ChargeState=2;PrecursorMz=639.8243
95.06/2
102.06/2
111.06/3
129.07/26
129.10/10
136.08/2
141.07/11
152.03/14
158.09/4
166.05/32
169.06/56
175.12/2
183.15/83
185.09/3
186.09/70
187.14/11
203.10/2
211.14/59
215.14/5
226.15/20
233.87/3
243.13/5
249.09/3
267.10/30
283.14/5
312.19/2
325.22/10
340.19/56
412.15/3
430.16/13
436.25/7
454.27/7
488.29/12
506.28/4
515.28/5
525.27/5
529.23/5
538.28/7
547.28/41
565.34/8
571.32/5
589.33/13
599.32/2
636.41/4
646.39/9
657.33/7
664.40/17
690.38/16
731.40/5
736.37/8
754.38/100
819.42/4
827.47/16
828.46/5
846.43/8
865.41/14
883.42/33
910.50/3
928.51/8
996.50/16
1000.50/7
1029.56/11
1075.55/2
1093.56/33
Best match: GQPLEPKVYTM(+15.99) 99%
Calculated monoisotopic mass: 1277.6326 Da; Mass error: +1.2 ppm; Matched intensity: 82%; Backbone bonds with an ion: 9 of 10; Neutral mass: 1277.634 Da; Peptide ends: one end was not made by the enzyme
Peak labels:
mz,ion
166.05,y1+
267.10,y2+
430.16,y3+
529.23,y4+
657.33,y5+
754.38,y6+
883.42,y7+
996.50,y8+
1093.56,y9+
547.28,y9++
186.09,b2+
283.14,b3+
525.27,b5+
203.10,y2-CH4SO+
249.09,y2-H2O+
412.15,y3-H2O+
690.38,y6-CH4SO+
736.37,y6-H2O+
865.41,y7-H2O+
1029.56,y9-CH4SO+
1075.55,y9-H2O+
515.28,y9-CH4SO++
538.28,y9-H2O++
169.06,b2-NH3+
158.09,a2+
183.15,int. PL-CO
211.14,int. PL
215.14,int. LE-CO
226.15,int. PK
243.13,int. LE
325.22,int. PKV
340.19,int. PLE
454.27,int. EPKV
488.29,int. PKVY
565.34,int. PLEPK
589.33,int. PKVYT
664.40,int. PLEPKV
102.06,imm. E
136.08,imm. Y

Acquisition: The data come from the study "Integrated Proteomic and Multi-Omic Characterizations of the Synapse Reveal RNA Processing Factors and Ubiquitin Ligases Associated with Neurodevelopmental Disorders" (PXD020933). The study's record names Homo sapiens and Mus musculus. The sample: material: cortex; genotype: wild type; treatment: control IgG immunoprecipitation; time: adult; extract: immunoprecipitate. Proteins were proteolysed with trypsin. The fragmentation method was HCD, and the measurements were made on Q Exactive.